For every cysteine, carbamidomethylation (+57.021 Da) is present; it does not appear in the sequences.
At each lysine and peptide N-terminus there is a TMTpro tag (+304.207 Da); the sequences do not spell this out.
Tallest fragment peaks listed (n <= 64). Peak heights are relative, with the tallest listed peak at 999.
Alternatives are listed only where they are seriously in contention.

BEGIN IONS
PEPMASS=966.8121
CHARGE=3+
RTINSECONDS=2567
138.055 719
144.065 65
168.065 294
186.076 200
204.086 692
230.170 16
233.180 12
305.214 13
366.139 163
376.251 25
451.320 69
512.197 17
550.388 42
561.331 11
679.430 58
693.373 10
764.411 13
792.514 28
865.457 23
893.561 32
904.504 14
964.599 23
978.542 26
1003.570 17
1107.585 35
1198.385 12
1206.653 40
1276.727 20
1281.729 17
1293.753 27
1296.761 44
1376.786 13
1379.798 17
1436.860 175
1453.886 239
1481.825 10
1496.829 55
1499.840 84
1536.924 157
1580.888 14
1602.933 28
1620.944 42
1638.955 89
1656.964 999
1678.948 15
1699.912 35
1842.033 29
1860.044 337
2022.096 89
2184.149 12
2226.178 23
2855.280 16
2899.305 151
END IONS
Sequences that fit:
1) AN[+1444.5339]ATIEVK [90%]
Intensity explained: 77%
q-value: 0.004
Taxon: Rattus norvegicus
Measured neutral mass: 2897.414 Da
Identified fragments: HexNAc fragment oxonium at 138.055 | HexNAc fragment oxonium at 144.065 | HexNAc-2H2O oxonium at 168.065 | HexNAc-H2O oxonium at 186.076 | HexNAc oxonium at 204.086 | intact tag at 305.214 | HexHexNAc oxonium at 366.139 | b1 at 376.251 | y1 at 451.320 | HexHexNAcFuc oxonium at 512.197 | y2 at 550.388 | b3 at 561.331 | y3 at 679.430 | y4 at 792.514 | y5 at 893.561 | b6 at 904.504 | y6 at 964.599 | b7 at 1003.570 | Y0 at 1453.886 | Y1 at 1656.964 | Y2 at 1860.044 | Y3 at 2022.096 | Y4 at 2184.149

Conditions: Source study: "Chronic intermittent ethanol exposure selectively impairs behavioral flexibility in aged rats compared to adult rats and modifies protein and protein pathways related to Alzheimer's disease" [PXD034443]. Sample from Rattus norvegicus. The sample: material: hippocampus; time: aged (70 weeks old at start); tmt mix: ethanol gavage and water gavage rats; fraction: 23. Proteins were digested with trypsin. The peptides were measured on Q Exactive HF.